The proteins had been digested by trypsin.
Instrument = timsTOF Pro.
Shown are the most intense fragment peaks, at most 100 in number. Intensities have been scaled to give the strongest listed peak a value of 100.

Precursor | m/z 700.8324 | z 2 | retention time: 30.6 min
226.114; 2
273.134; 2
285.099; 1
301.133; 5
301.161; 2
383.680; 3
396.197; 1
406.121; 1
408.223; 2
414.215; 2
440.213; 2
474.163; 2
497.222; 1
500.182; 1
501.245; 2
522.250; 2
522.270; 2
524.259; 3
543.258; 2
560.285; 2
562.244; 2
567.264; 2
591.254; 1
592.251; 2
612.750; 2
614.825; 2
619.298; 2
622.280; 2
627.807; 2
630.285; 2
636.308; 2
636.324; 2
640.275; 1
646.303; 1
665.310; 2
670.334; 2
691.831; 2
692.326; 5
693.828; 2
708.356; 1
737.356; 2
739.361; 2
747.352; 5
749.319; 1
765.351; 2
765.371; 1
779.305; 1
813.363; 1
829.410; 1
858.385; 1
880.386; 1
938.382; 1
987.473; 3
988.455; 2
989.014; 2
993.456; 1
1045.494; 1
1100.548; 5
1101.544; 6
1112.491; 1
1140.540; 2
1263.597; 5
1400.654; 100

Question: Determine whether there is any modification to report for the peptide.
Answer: No modification to report.

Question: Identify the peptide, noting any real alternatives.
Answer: HYLSYTNNFNK (99%)

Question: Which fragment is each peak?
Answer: a2 at 273.134; b2 at 301.133; b3-H2O at 396.197; y3 at 408.223; b3 at 414.215; b8^2 at 497.222; b4 at 501.245; y4 at 522.270; b9-NH3^2 at 562.244; y5 at 636.308; b5-H2O at 646.303; prec-H2O^2 at 691.831; prec-NH3^2 at 692.326; y6 at 737.356; b6-H2O at 747.352; b6 at 765.351; y8 at 987.473; b8 at 993.456; y9 at 1100.548; y9 M+1 at 1101.544; y10 at 1263.597; prec at 1400.654

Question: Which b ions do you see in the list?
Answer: b2, b3, b4, b6 and b8.

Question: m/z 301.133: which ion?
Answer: What appears at m/z 301.133 is b2, namely the first 2 residues (HY), charge 1+.